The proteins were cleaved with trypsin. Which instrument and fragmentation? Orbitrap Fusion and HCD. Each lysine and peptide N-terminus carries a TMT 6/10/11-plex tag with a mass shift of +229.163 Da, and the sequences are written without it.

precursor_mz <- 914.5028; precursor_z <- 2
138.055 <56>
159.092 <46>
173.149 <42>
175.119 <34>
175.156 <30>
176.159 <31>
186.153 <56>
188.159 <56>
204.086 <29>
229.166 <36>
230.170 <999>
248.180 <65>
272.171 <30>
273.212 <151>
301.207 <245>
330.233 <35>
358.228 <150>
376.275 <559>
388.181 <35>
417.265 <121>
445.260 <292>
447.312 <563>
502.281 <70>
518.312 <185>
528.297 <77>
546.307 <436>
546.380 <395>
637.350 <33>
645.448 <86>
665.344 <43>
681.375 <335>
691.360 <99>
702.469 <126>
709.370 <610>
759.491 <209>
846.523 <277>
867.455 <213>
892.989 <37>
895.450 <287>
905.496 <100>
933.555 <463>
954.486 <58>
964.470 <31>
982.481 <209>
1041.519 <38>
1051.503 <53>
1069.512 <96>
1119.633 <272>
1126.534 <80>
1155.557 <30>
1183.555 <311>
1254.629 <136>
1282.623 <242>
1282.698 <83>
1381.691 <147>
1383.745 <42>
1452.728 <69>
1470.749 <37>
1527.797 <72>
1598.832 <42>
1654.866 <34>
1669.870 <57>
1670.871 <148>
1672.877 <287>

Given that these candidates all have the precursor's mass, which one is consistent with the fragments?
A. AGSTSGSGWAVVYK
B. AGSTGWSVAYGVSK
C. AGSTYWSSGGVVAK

Best fit: C
b and y ions that find a matching peak: 9 for A, 9 for B and 25 for C.

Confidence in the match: high, 99%
Peak assignments:
mz,ion
230.170,intact tag
709.370,b5
447.312,y2
376.275,y1
933.555,y8
546.307,b4
546.380,y3
681.375,a5
1183.555,b10
445.260,b3
895.450,b6
846.523,y7
1119.633,y9
301.207,b1
1282.623,b11
867.455,a6
759.491,y6
982.481,b7
518.312,a4
273.212,a1
358.228,b2
1381.691,b12
1254.629,a11
702.469,y5
417.265,a3
905.496,parent-H2O++
691.360,b5-H2O
1069.512,b8
645.448,y4
1282.698,y10
1126.534,b9
528.297,b4-H2O
1527.797,y13
1452.728,b13
954.486,a7
1051.503,b8-H2O
159.092,imm(W)
1383.745,y11
1041.519,a8
330.233,a2
964.470,b7-H2O
1155.557,a10